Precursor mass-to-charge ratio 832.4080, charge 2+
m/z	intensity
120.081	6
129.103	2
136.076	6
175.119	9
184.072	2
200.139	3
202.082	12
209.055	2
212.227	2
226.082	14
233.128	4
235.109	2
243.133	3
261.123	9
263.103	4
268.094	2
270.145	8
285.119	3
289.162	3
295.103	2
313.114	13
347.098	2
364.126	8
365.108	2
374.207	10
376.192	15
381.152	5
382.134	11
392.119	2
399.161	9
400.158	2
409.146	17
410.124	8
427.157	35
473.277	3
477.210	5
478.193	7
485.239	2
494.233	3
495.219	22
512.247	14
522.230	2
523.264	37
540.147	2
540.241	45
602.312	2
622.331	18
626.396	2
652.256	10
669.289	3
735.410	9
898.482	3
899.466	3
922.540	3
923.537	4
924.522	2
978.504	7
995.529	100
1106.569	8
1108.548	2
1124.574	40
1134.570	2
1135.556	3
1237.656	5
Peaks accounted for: 175.119 -> y1 +R, 289.162 -> y2 +N, 376.192 -> y3 +S, 523.264 -> y4 +F, 622.331 -> y5 +V, 735.410 -> y6 +L, 898.482 -> y7 +Y, 995.529 -> y8 +P, 1124.574 -> y9 +E, 1237.656 -> y10 +I, 226.082 -> b2 +(pyro)-QN, 313.114 -> b3 +S, 427.157 -> b4 +N, 540.241 -> b5 +I, 669.289 -> b6 +E, 978.504 -> y8-NH3, 1106.569 -> y9-H2O, 209.055 -> b2-NH3, 295.103 -> b3-H2O, 409.146 -> b4-H2O, 522.230 -> b5-H2O, 652.256 -> b6-NH3, 285.119 -> a3, 399.161 -> a4, 512.247 -> a5, 184.072 -> internal NS-H2O, 202.082 -> internal NS, 233.128 -> internal PY-CO, 235.109 -> internal FS, 243.133 -> internal IE, 261.123 -> internal PY, 374.207 -> internal PYL, 473.277 -> internal PYLV, 120.081 -> F immonium, 136.076 -> Y immonium
What it could be:
1) (pyro)-QNSNIEPYLVFSNR, 99%
PTMs: cyclisation to pyroglutamate on the N-terminus
Molecular formula: C74H110N20O24
Calculated monoisotopic mass: 1662.8002 Da
Precursor mass error: +0.8 ppm
Cleavages seen: 12 of 13
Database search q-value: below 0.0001
Neutral mass: 1662.801 Da

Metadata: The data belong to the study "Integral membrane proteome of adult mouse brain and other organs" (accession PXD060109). The origin of the sample is Mus musculus. Conditions of this sample: genotype: wild type; material: kidney; extract: integral membrane fraction (carbonate-extracted); time: adult. Peptides were generated by digestion with trypsin.